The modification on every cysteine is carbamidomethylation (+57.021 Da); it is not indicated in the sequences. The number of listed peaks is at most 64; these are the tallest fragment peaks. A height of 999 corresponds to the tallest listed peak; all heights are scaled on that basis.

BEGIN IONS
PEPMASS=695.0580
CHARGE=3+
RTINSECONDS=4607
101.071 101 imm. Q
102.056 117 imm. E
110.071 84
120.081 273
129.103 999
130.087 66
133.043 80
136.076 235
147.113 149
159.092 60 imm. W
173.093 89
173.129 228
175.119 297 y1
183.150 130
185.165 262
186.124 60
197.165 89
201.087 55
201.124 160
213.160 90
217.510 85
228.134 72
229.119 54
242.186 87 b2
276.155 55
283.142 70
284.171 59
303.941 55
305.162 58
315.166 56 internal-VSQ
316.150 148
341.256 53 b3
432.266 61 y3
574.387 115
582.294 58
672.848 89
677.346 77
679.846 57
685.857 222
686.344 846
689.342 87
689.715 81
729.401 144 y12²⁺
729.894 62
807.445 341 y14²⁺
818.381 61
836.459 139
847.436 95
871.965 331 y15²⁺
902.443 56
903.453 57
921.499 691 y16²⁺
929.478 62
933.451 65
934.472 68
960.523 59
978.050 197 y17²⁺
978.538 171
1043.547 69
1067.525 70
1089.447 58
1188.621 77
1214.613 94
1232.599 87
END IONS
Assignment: KIVEGVSQPIWLVSDTRR
P(correct): 90%
Share of listed intensity explained: 27%; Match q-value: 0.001; Taxon: Mus musculus; Measured neutral mass: 2082.152 Da

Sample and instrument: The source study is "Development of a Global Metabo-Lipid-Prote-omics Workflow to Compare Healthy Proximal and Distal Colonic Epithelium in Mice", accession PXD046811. Species sampled: Mus musculus. Digestion enzyme: trypsin. The mass spectrometer used was Q Exactive HF-X, with HCD as the fragmentation method.